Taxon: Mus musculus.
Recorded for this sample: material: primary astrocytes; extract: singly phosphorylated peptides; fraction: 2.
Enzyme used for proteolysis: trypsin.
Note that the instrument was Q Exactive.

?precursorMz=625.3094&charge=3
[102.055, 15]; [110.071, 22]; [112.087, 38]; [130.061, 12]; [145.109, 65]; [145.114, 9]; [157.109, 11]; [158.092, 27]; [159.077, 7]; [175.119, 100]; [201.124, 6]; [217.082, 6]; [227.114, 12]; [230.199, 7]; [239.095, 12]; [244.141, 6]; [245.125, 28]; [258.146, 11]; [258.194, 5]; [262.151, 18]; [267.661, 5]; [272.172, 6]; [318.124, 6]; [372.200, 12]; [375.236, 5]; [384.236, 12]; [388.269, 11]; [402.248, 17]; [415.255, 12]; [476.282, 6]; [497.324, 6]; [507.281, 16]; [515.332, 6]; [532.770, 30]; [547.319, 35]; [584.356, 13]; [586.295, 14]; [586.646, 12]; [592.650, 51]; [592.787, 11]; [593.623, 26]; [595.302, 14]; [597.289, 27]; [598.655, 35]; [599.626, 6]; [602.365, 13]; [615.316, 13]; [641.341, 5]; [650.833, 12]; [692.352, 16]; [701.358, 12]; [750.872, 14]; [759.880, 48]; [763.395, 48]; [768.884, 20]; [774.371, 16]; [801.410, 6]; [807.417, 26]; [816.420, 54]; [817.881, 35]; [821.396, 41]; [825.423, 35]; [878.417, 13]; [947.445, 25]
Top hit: (+144.10)-LGSLSARS(+79.97)DSEATISR, 0.99
PTMs: an iTRAQ 4-plex tag on the N-terminus and phosphorylation on S8 | Elemental formula: C70[13C]3H129N23[15N]O31P | Calculated monoisotopic mass: 1872.9064 Da | Precursor error: -0.0 ppm | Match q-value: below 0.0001 | Source protein: Centrosomal protein of 170 kDa (Cep170, Q6A065) | Protein positions: 1148-1163 | Order taken from the database: G2-S3, A6-R7, S10-E11
Annotation:
[102.055, 15] "Imm-E"; [110.071, 22] "?"; [112.087, 38] "Imm-R-NH3"; [130.061, 12] "?"; [145.109, 65] "intact tag"; [145.114, 9] "?"; [157.109, 11] "y1-H2O+"; [158.092, 27] "y1-NH3+"; [159.077, 7] "int(SA)"; [175.119, 100] "y1+"; [201.124, 6] "int(SL)"; [217.082, 6] "int(SE)"; [227.114, 12] "?"; [230.199, 7] "a1+"; [239.095, 12] "?"; [244.141, 6] "y2-H2O+"; [245.125, 28] "y2-NH3+"; [258.146, 11] "int(GSL)"; [258.194, 5] "b1+"; [262.151, 18] "y2+"; [267.661, 5] "?"; [272.172, 6] "?"; [318.124, 6] "?"; [372.200, 12] "?"; [375.236, 5] "y3+"; [384.236, 12] "b3-H2O+"; [388.269, 11] "?"; [402.248, 17] "b3+"; [415.255, 12] "b7++"; [476.282, 6] "y4+"; [497.324, 6] "b4-H2O+"; [507.281, 16] "b9-H3PO4++"; [515.332, 6] "b4+"; [532.770, 30] "?"; [547.319, 35] "y5+"; [584.356, 13] "b5-H2O+"; [586.295, 14] "?"; [586.646, 12] "?"; [592.650, 51] "p-H3PO4+++"; [592.787, 11] "?"; [593.623, 26] "?"; [595.302, 14] "?"; [597.289, 27] "?"; [598.655, 35] "?"; [599.626, 6] "?"; [602.365, 13] "b5+"; [615.316, 13] "b11-H3PO4++"; [641.341, 5] "?"; [650.833, 12] "b12-H3PO4++"; [692.352, 16] "?"; [701.358, 12] "b13-H3PO4++"; [750.872, 14] "?"; [759.880, 48] "y15-H3PO4++"; [763.395, 48] "y7+"; [768.884, 20] "?"; [774.371, 16] "?"; [801.410, 6] "b15-H3PO4++"; [807.417, 26] "?"; [816.420, 54] "?"; [817.881, 35] "?"; [821.396, 41] "?"; [825.423, 35] "?"; [878.417, 13] "y8+"; [947.445, 25] "y9-H3PO4+"